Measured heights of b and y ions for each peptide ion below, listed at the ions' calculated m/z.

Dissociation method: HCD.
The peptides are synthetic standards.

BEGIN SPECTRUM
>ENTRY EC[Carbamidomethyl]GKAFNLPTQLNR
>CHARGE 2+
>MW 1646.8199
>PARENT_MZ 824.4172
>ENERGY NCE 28
> 175.12 [6.2] [y1]
> 289.16 [7.3] [y2]
> 290.08 [10.4] [b2]
> 347.10 [2.7] [b3]
> 402.25 [6.5] [y3]
> 475.20 [5.6] [b4]
> 530.30 [3.3] [y4]
> 546.23 [15.1] [b5]
> 631.35 [7.9] [y5]
> 651.37 [7.3] [y11 2+]
> 679.88 [22.4] [y12 2+]
> 693.30 [11.7] [b6]
> 728.40 [100.0] [y6]
> 759.90 [15.5] [y13 2+]
> 841.49 [26.1] [y7]
> 920.43 [17.6] [b8]
> 955.53 [37.4] [y8]
> 1017.48 [0.9] [b9]
> 1102.60 [48.4] [y9]
> 1173.64 [55.8] [y10]
> 1246.59 [2.4] [b11]
> 1301.73 [2.4] [y11]
> 1358.75 [8.7] [y12]
> 1473.72 [1.6] [b13]
END SPECTRUM

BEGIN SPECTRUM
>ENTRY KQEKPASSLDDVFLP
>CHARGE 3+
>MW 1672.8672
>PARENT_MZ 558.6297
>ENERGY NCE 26
> 116.07 [100.0] [y1]
> 229.15 [17.5] [y2]
> 386.20 [4.2] [b3]
> 514.30 [4.8] [b4]
> 542.79 [3.1] [b10 2+]
> 600.30 [24.9] [b11 2+]
> 649.83 [72.0] [b12 2+]
> 682.39 [1.8] [b6]
> 709.36 [14.1] [y13 2+]
> 723.37 [89.6] [b13 2+]
> 769.42 [1.4] [b7]
> 779.91 [51.0] [b14 2+]
> 969.54 [1.7] [b9]
> 1298.66 [1.7] [b12]
END SPECTRUM

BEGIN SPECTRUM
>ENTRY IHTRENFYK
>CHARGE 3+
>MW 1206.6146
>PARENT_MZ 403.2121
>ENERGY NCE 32
> 147.11 [91.4] [y1]
> 251.15 [58.9] [b2]
> 254.65 [1.5] [b4 2+]
> 310.18 [45.9] [y2]
> 319.17 [1.3] [b5 2+]
> 352.20 [2.1] [b3]
> 376.20 [28.1] [b6 2+]
> 428.72 [5.2] [y6 2+]
> 449.73 [10.3] [b7 2+]
> 457.24 [10.1] [y3]
> 479.24 [100.0] [y7 2+]
> 531.26 [5.3] [b8 2+]
> 547.77 [95.0] [y8 2+]
> 571.29 [4.2] [y4]
> 700.33 [4.5] [y5]
> 751.38 [25.9] [b6]
> 856.43 [7.1] [y6]
> 898.45 [10.8] [b7]
> 957.48 [17.7] [y7]
END SPECTRUM

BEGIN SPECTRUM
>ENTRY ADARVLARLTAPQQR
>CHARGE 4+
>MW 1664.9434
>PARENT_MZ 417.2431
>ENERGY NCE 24
> 175.12 [2.7] [y1]
> 187.07 [5.0] [b2]
> 207.61 [1.0] [b4 2+]
> 257.14 [1.1] [b5 2+]
> 264.65 [33.6] [y4 2+]
> 285.17 [0.7] [b8 3+]
> 303.18 [18.2] [y2]
> 313.68 [0.7] [b6 2+]
> 322.87 [0.5] [b9 3+]
> 356.55 [4.8] [b10 3+]
> 380.23 [0.4] [b11 3+]
> 414.21 [10.6] [b4]
> 418.25 [0.3] [y11 3+]
> 427.25 [0.3] [b8 2+]
> 431.24 [14.0] [y3]
> 470.29 [2.7] [y12 3+]
> 483.80 [1.1] [b9 2+]
> 485.28 [1.2] [y8 2+]
> 493.97 [63.1] [y13 3+]
> 513.28 [2.2] [b5]
> 520.80 [11.7] [y9 2+]
> 528.29 [14.9] [y4]
> 532.31 [100.0] [y14 3+]
> 534.32 [19.5] [b10 2+]
> 569.84 [80.1] [b11 2+]
> 577.34 [3.7] [y10 2+]
> 599.33 [0.5] [y5]
> 618.36 [0.9] [b12 2+]
> 626.88 [6.8] [y11 2+]
> 682.39 [1.2] [b13 2+]
END SPECTRUM

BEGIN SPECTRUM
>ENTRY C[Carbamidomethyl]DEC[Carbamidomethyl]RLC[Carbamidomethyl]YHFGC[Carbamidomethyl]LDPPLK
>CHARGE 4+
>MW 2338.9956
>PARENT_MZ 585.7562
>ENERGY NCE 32
> 147.11 [9.4] [y1]
> 227.65 [4.4] [y4 2+]
> 260.20 [3.2] [y2]
> 276.06 [5.9] [b2]
> 357.25 [14.2] [y3]
> 361.12 [0.5] [b5 2+]
> 405.11 [2.5] [b3]
> 432.16 [0.8] [b9 3+]
> 454.30 [100.0] [y4]
> 497.68 [1.4] [b7 2+]
> 500.19 [1.4] [b11 3+]
> 523.77 [0.5] [y9 2+]
> 553.54 [5.5] [b12 3+]
> 569.33 [2.4] [y5]
> 629.57 [12.7] [b14 3+]
> 645.97 [1.5] [y15 3+]
> 647.74 [7.6] [b9 2+]
> 673.83 [0.7] [y11 2+]
> 682.41 [1.8] [y6]
> 688.99 [3.0] [y16 3+]
> 721.24 [0.8] [b5]
> 727.33 [3.8] [y17 3+]
> 749.79 [8.1] [b11 2+]
> 829.80 [13.2] [b12 2+]
> 842.44 [2.5] [y7]
> 886.34 [2.3] [b13 2+]
> 899.47 [5.6] [y8]
> 943.86 [10.9] [b14 2+]
> 992.38 [0.7] [b15 2+]
> 994.35 [1.6] [b7]
> 1046.53 [1.8] [y9]
> 1157.42 [3.4] [b8]
END SPECTRUM

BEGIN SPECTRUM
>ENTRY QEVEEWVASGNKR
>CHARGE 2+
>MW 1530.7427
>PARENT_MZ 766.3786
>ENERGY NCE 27
> 175.12 [12.9] [y1]
> 258.11 [36.1] [b2]
> 303.21 [4.0] [y2]
> 357.18 [24.6] [b3]
> 417.26 [1.2] [y3]
> 459.25 [6.7] [y8 2+]
> 474.28 [20.5] [y4]
> 486.22 [12.6] [b4]
> 523.77 [5.6] [y9 2+]
> 561.31 [35.1] [y5]
> 588.29 [10.3] [y10 2+]
> 615.26 [15.4] [b5]
> 632.35 [100.0] [y6]
> 637.83 [39.0] [y11 2+]
> 702.35 [7.6] [y12 2+]
> 731.42 [77.5] [y7]
> 801.34 [13.0] [b6]
> 900.41 [11.7] [b7]
> 917.50 [66.7] [y8]
> 971.45 [3.8] [b8]
> 1046.54 [40.0] [y9]
> 1058.48 [1.2] [b9]
> 1175.58 [44.8] [y10]
> 1274.65 [28.4] [y11]
> 1403.69 [3.3] [y12]
END SPECTRUM

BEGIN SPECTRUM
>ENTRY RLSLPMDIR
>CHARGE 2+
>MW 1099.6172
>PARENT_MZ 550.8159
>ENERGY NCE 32
> 175.12 [8.3] [y1]
> 270.19 [0.7] [b2]
> 284.18 [0.5] [b5 2+]
> 288.20 [100.0] [y2]
> 357.22 [0.5] [b3]
> 403.23 [0.3] [y3]
> 407.22 [0.3] [b7 2+]
> 470.31 [3.0] [b4]
> 631.32 [1.5] [y5]
> 698.40 [1.5] [b6]
> 744.41 [0.6] [y6]
> 813.43 [70.8] [b7]
> 831.44 [1.8] [y7]
> 926.51 [1.4] [b8]
> 944.52 [2.2] [y8]
END SPECTRUM

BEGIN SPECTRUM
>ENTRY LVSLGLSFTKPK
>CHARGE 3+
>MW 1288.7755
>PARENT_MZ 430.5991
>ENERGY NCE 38
> 147.11 [25.4] [y1]
> 213.16 [30.9] [b2]
> 244.17 [100.0] [y2]
> 300.19 [6.7] [b3]
> 310.69 [4.0] [y5 2+]
> 354.21 [6.2] [y6 2+]
> 372.26 [29.7] [y3]
> 439.26 [4.2] [y8 2+]
> 473.31 [29.3] [y4]
> 620.38 [21.0] [y5]
> 707.41 [59.6] [y6]
> 820.49 [8.7] [y7]
> 877.51 [45.1] [y8]
> 1077.63 [4.1] [y10]
END SPECTRUM